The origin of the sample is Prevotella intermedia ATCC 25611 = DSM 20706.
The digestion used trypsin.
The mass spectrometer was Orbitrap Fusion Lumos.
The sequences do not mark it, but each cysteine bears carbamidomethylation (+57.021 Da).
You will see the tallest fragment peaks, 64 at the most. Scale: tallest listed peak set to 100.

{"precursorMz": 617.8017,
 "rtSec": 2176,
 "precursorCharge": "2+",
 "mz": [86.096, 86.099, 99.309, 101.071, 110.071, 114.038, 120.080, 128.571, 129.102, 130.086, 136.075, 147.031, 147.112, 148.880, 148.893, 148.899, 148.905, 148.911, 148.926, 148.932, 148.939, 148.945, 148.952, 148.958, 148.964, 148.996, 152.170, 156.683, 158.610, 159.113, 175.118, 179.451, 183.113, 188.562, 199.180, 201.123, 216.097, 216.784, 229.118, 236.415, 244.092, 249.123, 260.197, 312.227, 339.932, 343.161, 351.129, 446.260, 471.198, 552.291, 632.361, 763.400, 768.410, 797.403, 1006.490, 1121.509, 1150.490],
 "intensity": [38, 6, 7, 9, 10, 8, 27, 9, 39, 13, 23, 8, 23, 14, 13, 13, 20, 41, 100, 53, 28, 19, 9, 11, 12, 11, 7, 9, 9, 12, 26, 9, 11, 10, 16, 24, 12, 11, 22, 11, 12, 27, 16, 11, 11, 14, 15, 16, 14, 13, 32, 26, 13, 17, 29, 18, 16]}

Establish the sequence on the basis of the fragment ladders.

Precursor m/z = 617.8017, charge = 2+, neutral mass = 1233.589 Da.

y series, C-terminal residue first, counted from water plus a proton (19.018):
y1 147.112: +128.094 = K
y2 260.197: +113.085 = L/I
y ion 446.260: +186.063 = tentatively W, or A + D, or E + G, order unknown
y ion 632.361: +186.101 = tentatively S + V, order unknown
y ion 763.400: +131.039 = M
y ion 1006.490: +243.090 = tentatively D + Q, or E + N, or G + W, order unknown
y ion 1121.509: +115.019 = D
Taking the last y ion from MH+ leaves 113.09 = L/I

b series, N-terminal end first, starting from the mass of a proton (1.007):
b2 229.118: +228.111 = tentatively D + L/I, or E + V, or M + P, order unknown
b3 343.161: +114.043 = N

b 343.161 plus y 763.400 differs from the neutral mass plus two protons by 129.04 = E

Putting the steps together: LDNEM[186.101 Da][186.063 Da]LK. This is not a full sequence. Any L could be I.

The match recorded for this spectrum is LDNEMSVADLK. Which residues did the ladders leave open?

186.101 Da is SV, whose residues add up to 186.100.
186.063 Da is AD, whose residues add up to 186.064.
Whole peptide: calculated 1233.591 Da, measured 1233.589.

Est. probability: 0.99
Assigned peaks:
  86.096 L/I immonium
  129.102 y1-H2O
  130.086 y1-NH3
  147.112 y1
  201.123 a2
  229.118 b2
  260.197 y2
  343.161 b3
  446.260 y4
  632.361 y6
  763.400 y7
  1006.490 y9
  1121.509 y10